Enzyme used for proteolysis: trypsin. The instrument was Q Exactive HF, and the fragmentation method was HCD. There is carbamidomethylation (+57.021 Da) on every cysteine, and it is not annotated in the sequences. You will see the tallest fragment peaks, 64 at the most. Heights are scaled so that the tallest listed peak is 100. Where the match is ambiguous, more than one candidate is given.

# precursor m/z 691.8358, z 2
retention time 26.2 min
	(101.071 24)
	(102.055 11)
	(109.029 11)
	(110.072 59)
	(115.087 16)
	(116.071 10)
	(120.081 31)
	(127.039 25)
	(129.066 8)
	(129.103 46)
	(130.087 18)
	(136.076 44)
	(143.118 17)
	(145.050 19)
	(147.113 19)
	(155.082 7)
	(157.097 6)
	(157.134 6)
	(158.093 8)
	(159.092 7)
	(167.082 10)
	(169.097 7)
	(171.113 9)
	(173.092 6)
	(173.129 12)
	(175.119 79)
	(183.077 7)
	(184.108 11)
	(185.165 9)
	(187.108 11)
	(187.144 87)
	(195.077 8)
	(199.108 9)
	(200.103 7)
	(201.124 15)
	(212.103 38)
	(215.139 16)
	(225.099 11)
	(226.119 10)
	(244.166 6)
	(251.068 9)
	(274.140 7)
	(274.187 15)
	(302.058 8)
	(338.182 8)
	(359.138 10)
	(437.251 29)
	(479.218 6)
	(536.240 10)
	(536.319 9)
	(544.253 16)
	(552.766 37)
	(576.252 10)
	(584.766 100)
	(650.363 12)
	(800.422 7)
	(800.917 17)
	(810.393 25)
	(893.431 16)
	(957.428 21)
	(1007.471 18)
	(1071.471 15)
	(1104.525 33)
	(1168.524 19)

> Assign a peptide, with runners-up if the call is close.
1) TLPNM[+15.9949]CNVYVR | very strong, 99%

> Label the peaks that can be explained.
584.766: y9++, 187.144: a2, 175.119: y1, 136.076: imm(Y), 212.103: PN internal, 552.766: y9-CH4SO++, 1104.525: y9-CH4SO, 437.251: y3, 810.393: y6, 957.428: y7, 1168.524: y9, 1007.471: y8-CH4SO, 215.139: b2, 893.431: y7-CH4SO, 1071.471: y8, 274.187: y2, 650.363: y5, 184.108: PN-CO internal, 359.138: PNM[+15.9949] internal, 536.240: y8++, 576.252: y9-NH3++, 536.319: y4, 158.093: y1-NH3, 479.218: y7++

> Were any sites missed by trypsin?
It has none.

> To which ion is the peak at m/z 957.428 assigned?
The m/z 957.428 peak is y7, meaning the last 7 residues (MCNVYVR), charge 1+.

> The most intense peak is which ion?
The peak at m/z 584.766 is assigned to y9++, which represents the last 9 residues (PNMCNVYVR), charge 2+.

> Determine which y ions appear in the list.
y1, y2, y3, y4, y5, y6, y7, y8 and y9.